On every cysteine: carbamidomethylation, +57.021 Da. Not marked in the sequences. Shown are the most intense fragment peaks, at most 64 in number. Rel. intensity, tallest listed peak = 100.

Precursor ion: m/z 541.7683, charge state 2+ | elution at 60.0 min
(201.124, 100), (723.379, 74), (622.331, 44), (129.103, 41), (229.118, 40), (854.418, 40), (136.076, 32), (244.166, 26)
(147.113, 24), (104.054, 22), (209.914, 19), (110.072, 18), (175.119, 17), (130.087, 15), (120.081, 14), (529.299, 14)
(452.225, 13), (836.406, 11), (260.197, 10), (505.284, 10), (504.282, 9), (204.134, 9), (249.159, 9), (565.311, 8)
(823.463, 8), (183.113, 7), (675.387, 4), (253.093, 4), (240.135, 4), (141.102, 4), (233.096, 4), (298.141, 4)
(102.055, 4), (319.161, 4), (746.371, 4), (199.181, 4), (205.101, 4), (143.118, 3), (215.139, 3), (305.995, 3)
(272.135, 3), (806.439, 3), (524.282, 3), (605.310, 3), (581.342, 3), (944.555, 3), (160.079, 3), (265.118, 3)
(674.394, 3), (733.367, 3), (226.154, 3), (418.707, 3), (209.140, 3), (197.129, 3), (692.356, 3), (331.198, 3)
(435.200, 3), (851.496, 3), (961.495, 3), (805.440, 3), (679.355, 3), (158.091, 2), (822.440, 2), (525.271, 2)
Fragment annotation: y1 +R = 175.119 | y3 +YN = 452.225 | y4 +L = 565.311 | y5 +G = 622.331 | y6 +T = 723.379 | y7 +M = 854.418 | b2 +DL = 229.118 | y1-NH3 = 158.091 | y2-NH3 = 272.135 | y3-NH3 = 435.200 | y5-NH3 = 605.310 | y7-H2O = 836.406 | y7-H2O 2+ = 418.707 | a2 = 201.124 | internal MT-CO = 205.101 | internal MT = 233.096 | imm(M) = 104.054 | imm(Y) = 136.076
Possible peptides:
* DLMTGLYNR (99%)
Chemical formula: C46H75N13O15S | Calculated monoisotopic mass: 1081.5226 Da | Mass error: -0.5 ppm | Share of listed intensity explained: 56% | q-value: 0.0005 | Source protein: Diguanylate kinase signaling protein (CD630_33650, Q180L1) | Location: 173-181 | Species: Clostridioides difficile | Precursor neutral mass: 1081.522 Da

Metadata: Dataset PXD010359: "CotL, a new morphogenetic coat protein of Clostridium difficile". Taxon: Clostridioides difficile 630. Spore protein pellets in 8 M urea/100 mM NH4HCO3, sonicated, reduced (TCEP), alkylated (iodoacetamide), digested with Lys-C then trypsin, C18 desalted; nLC-1000 coupled to Q Exactive HF, DDA. Experimental condition: strain: 630; material: spores; extract: total spore proteins, urea 8 M. Digested with trypsin. Instrument: Q Exactive HF (fragmentation by HCD).